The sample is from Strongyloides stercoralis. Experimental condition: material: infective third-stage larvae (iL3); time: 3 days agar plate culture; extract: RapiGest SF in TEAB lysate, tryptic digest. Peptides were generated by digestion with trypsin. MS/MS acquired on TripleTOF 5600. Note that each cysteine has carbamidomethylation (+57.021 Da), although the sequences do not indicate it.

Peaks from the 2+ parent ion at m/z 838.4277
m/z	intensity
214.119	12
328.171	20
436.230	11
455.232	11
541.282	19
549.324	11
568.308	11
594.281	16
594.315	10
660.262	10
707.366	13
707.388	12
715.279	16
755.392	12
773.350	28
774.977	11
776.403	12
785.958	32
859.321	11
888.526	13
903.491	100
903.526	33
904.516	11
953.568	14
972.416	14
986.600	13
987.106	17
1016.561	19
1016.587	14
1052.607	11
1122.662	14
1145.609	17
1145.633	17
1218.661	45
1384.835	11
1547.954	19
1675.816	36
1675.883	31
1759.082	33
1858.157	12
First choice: GGLGDMEIPVLADFNK [0.90]
PTMs: none
Elemental formula: C74H118N18O24S
Error: +7.2 ppm
Explained intensity: 30%
Bonds covered: 5 of 15
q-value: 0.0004
Interpreted peaks:
214.119	12	?
328.171	20	?
436.230	11	?
455.232	11	?
541.282	19	?
549.324	11	?
568.308	11	?
594.281	16	y5
594.315	10	?
660.262	10	b7
707.366	13	y6
707.388	12	?
715.279	16	?
755.392	12	?
773.350	28	b8
774.977	11	?
776.403	12	?
785.958	32	?
859.321	11	?
888.526	13	?
903.491	100	y8
903.526	33	?
904.516	11	?
953.568	14	?
972.416	14	?
986.600	13	?
987.106	17	?
1016.561	19	?
1016.587	14	y9
1052.607	11	?
1122.662	14	?
1145.609	17	y10
1145.633	17	?
1218.661	45	?
1384.835	11	?
1547.954	19	?
1675.816	36	prec
1675.883	31	?
1759.082	33	?
1858.157	12	?